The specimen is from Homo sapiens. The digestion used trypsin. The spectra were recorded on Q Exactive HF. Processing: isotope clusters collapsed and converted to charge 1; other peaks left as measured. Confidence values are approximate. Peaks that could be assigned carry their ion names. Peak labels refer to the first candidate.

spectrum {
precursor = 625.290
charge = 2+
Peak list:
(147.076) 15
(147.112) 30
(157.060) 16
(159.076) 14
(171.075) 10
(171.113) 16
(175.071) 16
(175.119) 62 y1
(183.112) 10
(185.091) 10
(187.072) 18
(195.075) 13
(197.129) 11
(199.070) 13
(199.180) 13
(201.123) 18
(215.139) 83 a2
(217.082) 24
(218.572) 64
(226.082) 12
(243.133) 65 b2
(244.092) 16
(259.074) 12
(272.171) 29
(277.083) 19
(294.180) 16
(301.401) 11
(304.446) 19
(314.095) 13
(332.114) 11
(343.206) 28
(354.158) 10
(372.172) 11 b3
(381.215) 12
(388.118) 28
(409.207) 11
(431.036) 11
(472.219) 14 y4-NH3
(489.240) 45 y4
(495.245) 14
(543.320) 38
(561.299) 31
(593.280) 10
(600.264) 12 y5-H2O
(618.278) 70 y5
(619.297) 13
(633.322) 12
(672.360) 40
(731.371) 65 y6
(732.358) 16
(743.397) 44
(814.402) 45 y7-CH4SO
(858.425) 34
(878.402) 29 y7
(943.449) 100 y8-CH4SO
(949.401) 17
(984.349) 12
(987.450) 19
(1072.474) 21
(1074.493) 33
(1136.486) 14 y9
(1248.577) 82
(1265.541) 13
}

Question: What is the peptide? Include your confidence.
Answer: IEEM(ox)LENAER 0.99

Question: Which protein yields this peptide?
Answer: Double-strand break repair protein MRE11 (MRE11, P49959), residues 340 to 349.

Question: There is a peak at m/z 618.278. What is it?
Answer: The signal at m/z 618.278 corresponds to y5, namely the last 5 residues (ENAER), charge 1+.

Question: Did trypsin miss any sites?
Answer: No, none.

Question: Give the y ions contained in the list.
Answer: y1, y4, y5, y6, y7 and y9.